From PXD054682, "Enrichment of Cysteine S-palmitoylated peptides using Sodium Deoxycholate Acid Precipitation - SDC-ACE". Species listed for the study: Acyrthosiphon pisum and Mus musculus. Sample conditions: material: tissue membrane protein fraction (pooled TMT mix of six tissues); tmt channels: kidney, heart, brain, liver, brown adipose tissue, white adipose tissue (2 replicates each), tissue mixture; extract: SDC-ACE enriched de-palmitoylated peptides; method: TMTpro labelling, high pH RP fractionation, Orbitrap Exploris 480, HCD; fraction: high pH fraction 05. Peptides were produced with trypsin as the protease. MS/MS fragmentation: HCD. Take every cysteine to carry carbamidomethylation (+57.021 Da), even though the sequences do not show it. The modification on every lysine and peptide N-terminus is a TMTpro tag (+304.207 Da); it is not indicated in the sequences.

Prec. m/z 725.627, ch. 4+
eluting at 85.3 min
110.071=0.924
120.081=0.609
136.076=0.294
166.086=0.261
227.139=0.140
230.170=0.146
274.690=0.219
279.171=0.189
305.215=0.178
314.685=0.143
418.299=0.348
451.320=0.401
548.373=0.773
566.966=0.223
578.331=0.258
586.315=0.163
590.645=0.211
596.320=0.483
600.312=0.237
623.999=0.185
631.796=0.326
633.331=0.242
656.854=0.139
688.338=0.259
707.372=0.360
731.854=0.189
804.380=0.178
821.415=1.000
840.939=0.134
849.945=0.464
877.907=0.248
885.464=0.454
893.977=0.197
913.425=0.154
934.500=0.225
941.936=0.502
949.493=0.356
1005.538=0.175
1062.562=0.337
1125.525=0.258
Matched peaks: 451.320 -> y1 +K, 548.373 -> y2 +P, 274.690 -> y2^2+, 1125.525 -> b7, 631.796 -> b8^2+ +H, 688.338 -> b9^2+ +I, 731.854 -> b10^2+ +S, 877.907 -> b12^2+ +YE, 913.425 -> b13^2+ +A, 941.936 -> b14^2+ +G, 804.380 -> b11-18^2+, 110.071 -> imm(H), 136.076 -> imm(Y), 305.215 -> tag ion
Leading candidate: SMDENLMHISYEAGILENPK (90%)
Bonds covered: 9 of 19
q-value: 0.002
From protein: Argininosuccinate synthase (Ass1, P16460)
Protein's organism: Mus musculus
Precursor neutral mass: 2898.479 Da
Cleavage: one end was not made by the enzyme